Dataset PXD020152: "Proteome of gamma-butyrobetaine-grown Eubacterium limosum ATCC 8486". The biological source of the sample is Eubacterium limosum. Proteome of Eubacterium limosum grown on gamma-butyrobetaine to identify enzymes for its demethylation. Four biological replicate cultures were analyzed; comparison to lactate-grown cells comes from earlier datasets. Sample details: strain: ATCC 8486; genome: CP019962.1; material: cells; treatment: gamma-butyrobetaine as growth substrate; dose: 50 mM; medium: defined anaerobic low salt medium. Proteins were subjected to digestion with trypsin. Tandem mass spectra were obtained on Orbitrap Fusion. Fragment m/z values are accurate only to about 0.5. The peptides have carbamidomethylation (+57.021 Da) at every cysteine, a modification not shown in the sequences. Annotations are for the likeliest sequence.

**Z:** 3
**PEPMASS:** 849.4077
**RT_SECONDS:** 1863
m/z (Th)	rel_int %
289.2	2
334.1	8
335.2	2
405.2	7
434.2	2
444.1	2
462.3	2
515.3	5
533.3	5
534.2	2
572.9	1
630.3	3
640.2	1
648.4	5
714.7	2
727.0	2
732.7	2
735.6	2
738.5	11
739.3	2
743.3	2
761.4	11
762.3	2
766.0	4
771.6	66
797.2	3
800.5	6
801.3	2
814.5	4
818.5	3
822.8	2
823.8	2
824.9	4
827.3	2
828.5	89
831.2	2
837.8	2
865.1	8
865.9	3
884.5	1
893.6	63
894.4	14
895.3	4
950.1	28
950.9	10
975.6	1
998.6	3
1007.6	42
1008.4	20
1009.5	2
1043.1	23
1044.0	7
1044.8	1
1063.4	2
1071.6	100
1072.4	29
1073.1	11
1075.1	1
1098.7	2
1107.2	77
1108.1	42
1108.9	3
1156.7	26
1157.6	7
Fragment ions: y(14)^2+ 727.0, y(15)^2+ 800.5, y(16)^2+ 865.1, y(17)^2+ 893.6, y(18)^2+ 950.1, y(19)^2+ 1007.6, y(20)^2+ 1043.1, y(21)^2+ 1071.6, y(22)^2+ 1107.2, y(22)^3+ 738.5, y(23)^2+ 1156.7, y(23)^3+ 771.6, b(3) 334.1, b(4) 405.2, b(7) 648.4, b(8) 761.4, b(9) 818.5, y(19)-H2O^2+ 998.6, b(5)-H2O 444.1, b(6)-H2O 515.3, b(7)-H2O 630.3, b(8) iso1 762.3
Potential peptides:
  SFVAGADIGEM(ox)SSLTQAEGEAFGKK, 99%
Modified residues: oxidation on M11 | Molecular formula: C109H172N28O40S | Calculated mass: 2545.2006 Da | Bond coverage: 10 of 24 | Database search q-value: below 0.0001 | Measured neutral mass: 2545.201 Da | Stretches of unproven order: S1-F2, S12-K25